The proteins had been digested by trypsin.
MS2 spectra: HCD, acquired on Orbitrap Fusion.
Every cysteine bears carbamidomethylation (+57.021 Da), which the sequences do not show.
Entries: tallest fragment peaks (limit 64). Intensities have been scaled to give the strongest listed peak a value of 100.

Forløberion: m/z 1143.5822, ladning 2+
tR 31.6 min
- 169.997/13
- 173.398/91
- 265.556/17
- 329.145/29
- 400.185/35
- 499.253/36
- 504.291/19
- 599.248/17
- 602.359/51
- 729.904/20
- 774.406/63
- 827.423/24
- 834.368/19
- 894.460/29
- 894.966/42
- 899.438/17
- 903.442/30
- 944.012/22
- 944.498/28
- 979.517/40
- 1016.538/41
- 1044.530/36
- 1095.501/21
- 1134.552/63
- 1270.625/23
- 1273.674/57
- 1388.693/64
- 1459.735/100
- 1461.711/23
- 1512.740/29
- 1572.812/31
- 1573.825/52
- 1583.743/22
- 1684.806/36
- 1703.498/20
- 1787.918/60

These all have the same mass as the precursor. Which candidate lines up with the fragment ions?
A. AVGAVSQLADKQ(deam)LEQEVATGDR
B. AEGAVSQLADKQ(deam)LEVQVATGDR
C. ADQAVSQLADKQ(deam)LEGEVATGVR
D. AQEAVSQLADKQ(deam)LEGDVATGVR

D, that is, AQEAVSQLADKQ(deam)LEGDVATGVR. Compare the matched b and y ions: 0 for A, 4 for B, 2 for C and 19 for D.

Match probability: 99%
Assigned peaks: y6 at 602.359, y8 at 774.406, y9 at 903.442, y10 at 1016.538, y12 at 1273.674, y13 at 1388.693, y14 at 1459.735, y15 at 1572.812, y17 at 1787.918, y17^2+ at 894.460, y18^2+ at 944.012, y19^2+ at 979.517, b3 at 329.145, b4 at 400.185, b5 at 499.253, b8 at 827.423, b12 at 1270.625, b14 at 1512.740, b16 at 1684.806, y17^2+ isotope at 894.966, y15 isotope at 1573.825